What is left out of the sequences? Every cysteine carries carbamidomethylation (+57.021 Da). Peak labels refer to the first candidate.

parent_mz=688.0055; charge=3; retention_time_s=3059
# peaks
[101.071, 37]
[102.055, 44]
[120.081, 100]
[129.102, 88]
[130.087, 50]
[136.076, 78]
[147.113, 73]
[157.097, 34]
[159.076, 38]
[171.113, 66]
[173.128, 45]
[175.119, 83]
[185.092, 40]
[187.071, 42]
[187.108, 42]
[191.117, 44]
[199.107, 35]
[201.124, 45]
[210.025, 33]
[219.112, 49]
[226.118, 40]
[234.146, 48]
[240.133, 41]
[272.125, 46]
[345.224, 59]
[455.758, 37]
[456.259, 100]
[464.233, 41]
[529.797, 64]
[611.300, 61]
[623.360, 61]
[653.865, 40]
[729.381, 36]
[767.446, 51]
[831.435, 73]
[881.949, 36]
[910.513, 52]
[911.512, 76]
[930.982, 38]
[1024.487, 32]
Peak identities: 147.113 y1, 234.146 y2, 464.233 y4, 611.300 y5, 1024.487 y9, 171.113 b2, 129.102 y1-H2O, 130.087 y1-NH3, 101.071 imm Q, 102.055 imm E, 120.081 imm F
Putative peptide: VADNINVSPQGEQVFTESK (fairly high)
PTMs: none; Monoisotopic mass: 2061.0015 Da; Share of listed intensity explained: 31%; From protein: Uncharacterized protein (PTTT1_LOCUS10215, A0A8J9SY60); Residues: 164-182; Order not fixed by the main ion series: V1-A2, D3-Q10, G11-V14, T16-E17

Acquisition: The material is from Phaeodactylum tricornutum. Conditions of this sample: strain: Pt1 CCMP2561; material: cells; time: 7 days. Proteolysis was carried out with trypsin. Fragmentation was carried out by HCD, with Q Exactive HF as the instrument.